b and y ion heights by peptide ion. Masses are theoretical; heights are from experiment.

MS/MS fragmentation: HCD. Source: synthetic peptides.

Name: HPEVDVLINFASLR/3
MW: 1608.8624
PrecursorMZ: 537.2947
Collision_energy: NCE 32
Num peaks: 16
175.12 52 y1
235.12 20 b2
288.20 13 y2
297.17 14 y5++
339.17 6 b6++
375.24 86 y3
446.27 78 y4
578.26 19 b5
593.34 72 y5
677.33 100 b6
707.38 97 y6
790.41 50 b7
820.47 17 y7
903.49 19 b8
933.55 2 y8
1246.72 5 y11

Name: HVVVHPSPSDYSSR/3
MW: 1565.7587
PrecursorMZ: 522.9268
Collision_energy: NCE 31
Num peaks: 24
175.12 83 y1
237.13 39 b2
286.67 25 b5++
336.20 24 b3
349.18 7 y3
378.71 31 b7++
406.18 79 y7++
427.24 8 b8++
435.27 47 b4
449.70 26 y8++
470.75 6 b9++
498.23 30 y9++
512.25 30 y4
566.75 20 y10++
572.33 46 b5
627.27 11 y5
665.82 6 y12++
696.83 1 b13++
714.31 21 y6
715.36 4 y13++
811.36 100 y7
898.39 22 y8
995.44 22 y9
1055.53 5 b10

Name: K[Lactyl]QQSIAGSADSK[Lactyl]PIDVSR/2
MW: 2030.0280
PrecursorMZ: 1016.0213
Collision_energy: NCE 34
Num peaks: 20
175.12 18 y1
262.15 17 y2
329.18 66 b2
361.22 45 y3
457.24 30 b3
476.25 14 y4
544.27 13 b4
657.36 4 b5
686.38 70 y6
728.39 5 b6
886.50 12 y7
973.53 64 y8
1088.56 15 y9
1159.60 20 y10
1246.63 18 y11
1303.65 76 y12
1374.69 100 y13
1487.77 25 y14
1574.80 26 y15
1702.86 15 y16

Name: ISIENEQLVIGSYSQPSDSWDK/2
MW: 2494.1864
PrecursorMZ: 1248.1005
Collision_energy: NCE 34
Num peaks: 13
147.11 15 y1
201.12 8 b2
262.14 7 y2
314.21 7 b3
448.22 9 y3
535.25 27 y4
650.28 11 y5
686.34 9 b6
814.39 6 b7
834.36 100 y7
1049.45 12 y9
1356.57 26 y12
1469.65 17 y13

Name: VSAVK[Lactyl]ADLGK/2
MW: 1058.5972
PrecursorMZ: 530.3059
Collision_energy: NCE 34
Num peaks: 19
147.11 13 y1
187.11 26 b2
204.13 20 y2
258.14 21 b3
317.22 35 y3
352.20 7 y6++
357.21 4 b4
401.74 22 y7++
432.25 24 y4
437.26 6 y8++
480.77 2 y9++
503.28 54 y5
557.33 1 b5
628.37 1 b6
703.40 100 y6
743.39 1 b7
802.47 48 y7
873.50 56 y8
960.54 71 y9

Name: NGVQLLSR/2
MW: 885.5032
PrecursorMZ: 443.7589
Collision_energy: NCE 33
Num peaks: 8
172.07 49 b2
175.12 68 y1
262.15 24 y2
271.14 27 b3
375.24 28 y3
488.32 46 y4
616.38 100 y5
772.47 15 y7

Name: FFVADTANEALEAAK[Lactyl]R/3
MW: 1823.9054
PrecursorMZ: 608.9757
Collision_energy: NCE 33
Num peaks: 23
175.12 23 y1
223.64 2 y3++
259.16 1 y4++
295.14 33 b2
375.24 12 y2
380.22 2 y6++
394.21 10 b3
446.27 31 y3
465.25 3 b4
517.31 69 y4
580.28 6 b5
646.35 100 y5
681.32 8 b6
752.36 10 b7
759.44 65 y6
830.47 31 y7
866.40 7 b8
959.52 9 y8
995.45 9 b9
1066.48 5 b10
1073.56 12 y9
1144.60 4 y10
1245.64 1 y11

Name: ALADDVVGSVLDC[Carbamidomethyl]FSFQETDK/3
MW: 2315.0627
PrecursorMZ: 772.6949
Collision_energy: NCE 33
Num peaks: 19
147.11 39 y1
185.13 35 b2
256.17 11 b3
262.14 15 y2
363.19 31 y3
371.19 9 b4
486.22 13 b5
492.23 28 y4
501.23 8 y8++
585.29 20 b6
620.29 24 y5
684.36 16 b7
767.36 39 y6
828.41 12 b9
854.39 100 y7
1001.46 49 y8
1161.49 33 y9
1276.52 50 y10
1389.60 14 y11

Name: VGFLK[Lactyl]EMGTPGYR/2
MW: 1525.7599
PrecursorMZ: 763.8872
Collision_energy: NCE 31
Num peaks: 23
157.10 30 b2
175.12 34 y1
304.17 70 b3
395.20 7 y3
417.25 5 b4
492.26 70 y4
518.26 1 b9++
555.77 2 y9++
593.30 18 y5
595.30 1 b11++
612.31 5 y10++
617.37 4 b5
650.33 66 y6
676.83 3 b12++
714.35 5 y12++
746.41 11 b6
781.37 88 y7
910.41 100 y8
934.47 1 b8
1035.52 1 b9
1110.52 85 y9
1223.61 14 y10
1427.70 7 y12

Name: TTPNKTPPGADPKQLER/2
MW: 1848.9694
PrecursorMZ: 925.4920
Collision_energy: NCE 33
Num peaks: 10
175.12 62 y1
540.77 7 b11++
653.34 5 b13++
673.40 6 y5
770.45 76 y6
1080.53 100 b11
1433.74 21 b14
1546.82 14 b15
1647.88 10 y15
1675.86 13 b16